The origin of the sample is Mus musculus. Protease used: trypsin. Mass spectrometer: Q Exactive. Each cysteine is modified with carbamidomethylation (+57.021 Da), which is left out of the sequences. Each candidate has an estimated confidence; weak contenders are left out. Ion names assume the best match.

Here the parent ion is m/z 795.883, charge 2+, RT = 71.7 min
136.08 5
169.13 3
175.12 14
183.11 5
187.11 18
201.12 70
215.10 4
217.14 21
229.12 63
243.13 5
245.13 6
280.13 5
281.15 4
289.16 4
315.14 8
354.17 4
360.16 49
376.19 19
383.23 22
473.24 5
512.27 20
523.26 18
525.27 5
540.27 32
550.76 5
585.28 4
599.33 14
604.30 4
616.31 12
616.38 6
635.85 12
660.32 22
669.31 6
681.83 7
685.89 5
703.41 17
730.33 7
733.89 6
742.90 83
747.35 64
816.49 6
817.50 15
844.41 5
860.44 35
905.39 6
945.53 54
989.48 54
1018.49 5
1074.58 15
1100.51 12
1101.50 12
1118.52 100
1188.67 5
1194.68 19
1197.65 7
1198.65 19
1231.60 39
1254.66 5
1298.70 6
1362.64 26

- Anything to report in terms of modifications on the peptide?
  The answer is no.

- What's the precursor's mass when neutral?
  The expression (m/z − 1.00728) × 2 evaluates to 1589.751 Da.

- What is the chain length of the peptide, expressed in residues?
  Number of residues: 13.

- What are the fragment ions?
  y(1) +R	175.12
y(2) +N	289.16
y(3) +S	376.19
y(4) +F	523.26
y(5) +H	660.32
y(6) +S	747.35
y(7) +L	860.44
y(8) +E	989.48
y(9) +E	1118.52
y(10) +I	1231.60
y(10)++	616.31
y(11) +M	1362.64
y(11)++	681.83
b(2) +DI	229.12
b(3) +M	360.16
b(4) +I	473.24
b(7) +EEL	844.41
y(6)-NH3	730.33
y(9)-H2O	1100.51
y(9)-NH3	1101.50
y(9)-H2O++	550.76
a(2)	201.12
int(IM-CO)	217.14
int(IE)	243.13
int(IM)	245.13

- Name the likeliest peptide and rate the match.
  * DIMIEELSHFSNR 0.99

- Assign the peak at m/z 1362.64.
  The peak at m/z 1362.64 comes from y(11), that is, the last 11 residues (MIEELSHFSNR), charge 1+.